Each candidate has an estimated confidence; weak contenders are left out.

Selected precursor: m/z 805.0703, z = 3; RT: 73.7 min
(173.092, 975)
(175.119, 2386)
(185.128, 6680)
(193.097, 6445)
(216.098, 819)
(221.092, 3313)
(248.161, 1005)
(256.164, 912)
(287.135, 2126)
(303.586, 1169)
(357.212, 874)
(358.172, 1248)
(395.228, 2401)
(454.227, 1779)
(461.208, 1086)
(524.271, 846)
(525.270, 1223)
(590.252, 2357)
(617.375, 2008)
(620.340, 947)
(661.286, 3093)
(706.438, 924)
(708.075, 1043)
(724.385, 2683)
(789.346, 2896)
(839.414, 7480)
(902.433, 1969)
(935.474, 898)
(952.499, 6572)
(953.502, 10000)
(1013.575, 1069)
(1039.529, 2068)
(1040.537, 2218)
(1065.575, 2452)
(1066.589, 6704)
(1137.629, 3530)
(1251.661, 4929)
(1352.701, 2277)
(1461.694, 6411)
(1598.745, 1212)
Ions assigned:
m/z 175.12: y1
m/z 461.21: y5
m/z 590.25: y6
m/z 661.29: y7
m/z 789.35: y8
m/z 902.43: y9
m/z 1461.69: y14
m/z 1598.75: y15
m/z 1039.53: y20²⁺
m/z 221.09: b2
m/z 953.50: y18-H2O²⁺
m/z 193.10: a2
m/z 617.38: int(PGLLVH)
Proposed sequence: GYNPGLLVHPDLAYLQAEGGGDR picked at isotope +1 - 85% / something unlisted - 15%
Mods: none | Molecular formula: C107H162N30O34 | Calculated monoisotopic mass: 2411.1870 Da | Bonds covered: 10 of 22 | Source protein: Nuclear factor NF-kappa-B p105 subunit (NFKB1, P19838) | Location: 164-186 | Organism: Homo sapiens | Measured neutral mass: 2412.189 Da (M+1 peak)

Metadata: The biological material was derived from Homo sapiens. Sample details: strain: primary adipose-derived stem cells; medium: StemPro E8 serum- and albumin-free medium; time: 24 h preconditioning; method: nanoUPLC C18 reversed phase, Q Exactive Plus, positive mode, label-free. Proteins were digested with trypsin. Precursor fragmentation: HCD.